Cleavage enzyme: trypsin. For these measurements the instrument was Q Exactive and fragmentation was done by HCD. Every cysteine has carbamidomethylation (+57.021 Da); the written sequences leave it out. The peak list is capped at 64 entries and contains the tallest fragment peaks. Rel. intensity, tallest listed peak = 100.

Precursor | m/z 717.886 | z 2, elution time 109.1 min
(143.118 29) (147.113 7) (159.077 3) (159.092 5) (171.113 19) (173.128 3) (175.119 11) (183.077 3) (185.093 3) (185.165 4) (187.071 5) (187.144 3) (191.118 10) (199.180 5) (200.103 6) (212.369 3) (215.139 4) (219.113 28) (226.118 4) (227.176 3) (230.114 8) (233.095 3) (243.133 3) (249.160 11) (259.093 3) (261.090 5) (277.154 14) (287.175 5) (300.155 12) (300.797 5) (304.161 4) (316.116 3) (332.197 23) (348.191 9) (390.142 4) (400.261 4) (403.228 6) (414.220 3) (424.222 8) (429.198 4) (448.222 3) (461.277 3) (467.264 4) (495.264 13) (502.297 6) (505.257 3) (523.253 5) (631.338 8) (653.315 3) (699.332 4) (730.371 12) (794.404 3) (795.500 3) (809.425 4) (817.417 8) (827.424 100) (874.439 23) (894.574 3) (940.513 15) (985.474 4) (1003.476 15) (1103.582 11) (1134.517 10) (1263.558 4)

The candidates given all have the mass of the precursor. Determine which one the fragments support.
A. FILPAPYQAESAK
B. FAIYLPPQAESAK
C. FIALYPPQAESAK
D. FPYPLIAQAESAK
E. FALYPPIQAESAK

FAIYLPPQAESAK, candidate B.

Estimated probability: 0.99
Annotation: y1 = 147.11; internal SA = 159.08; a2 = 191.12; internal QA = 200.10; b2 = 219.11; internal PQ = 226.12; internal IY-CO = 249.16; internal IY = 277.15; y3-H2O = 287.18; b3 = 332.20; internal AIY = 348.19; y8^2 = 414.22; internal AIYL = 461.28; a4 = 467.26; b4 = 495.26; y5 = 505.26; internal PPQAE = 523.25; y7 = 730.37; y8-H2O = 809.43; y8 = 827.42; y9 = 940.51; y10 = 1103.58